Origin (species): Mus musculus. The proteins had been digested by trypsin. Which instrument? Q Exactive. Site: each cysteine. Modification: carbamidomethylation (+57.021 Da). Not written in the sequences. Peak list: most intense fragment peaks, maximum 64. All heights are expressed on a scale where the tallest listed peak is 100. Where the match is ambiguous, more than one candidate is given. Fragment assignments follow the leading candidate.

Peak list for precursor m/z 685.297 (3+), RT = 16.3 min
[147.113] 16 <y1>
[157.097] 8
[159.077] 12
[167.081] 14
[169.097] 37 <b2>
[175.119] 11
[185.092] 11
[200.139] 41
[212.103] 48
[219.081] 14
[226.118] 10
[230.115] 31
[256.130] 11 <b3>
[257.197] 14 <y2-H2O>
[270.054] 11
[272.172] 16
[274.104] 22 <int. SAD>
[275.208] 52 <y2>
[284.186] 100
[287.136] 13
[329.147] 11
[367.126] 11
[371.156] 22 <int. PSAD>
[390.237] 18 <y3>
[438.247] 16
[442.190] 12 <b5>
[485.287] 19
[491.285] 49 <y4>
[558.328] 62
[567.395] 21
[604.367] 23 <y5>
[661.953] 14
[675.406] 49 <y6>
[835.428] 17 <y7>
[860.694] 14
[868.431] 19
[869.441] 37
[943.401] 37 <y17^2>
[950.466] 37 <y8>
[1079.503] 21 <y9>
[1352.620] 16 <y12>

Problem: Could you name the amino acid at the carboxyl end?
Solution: Lysine, symbol K.

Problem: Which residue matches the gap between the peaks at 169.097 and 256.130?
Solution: The spacing of 87.033 matches serine (S), whose residue mass is 87.032.

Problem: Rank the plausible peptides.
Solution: {"APSADMEGSEEDCALTDKK": 0.99}

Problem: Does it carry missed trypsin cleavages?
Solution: The chain stayed uncut after K18, which makes 1.

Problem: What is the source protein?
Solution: InaD-like protein (Patj, Q63ZW7), residues 1213 to 1231.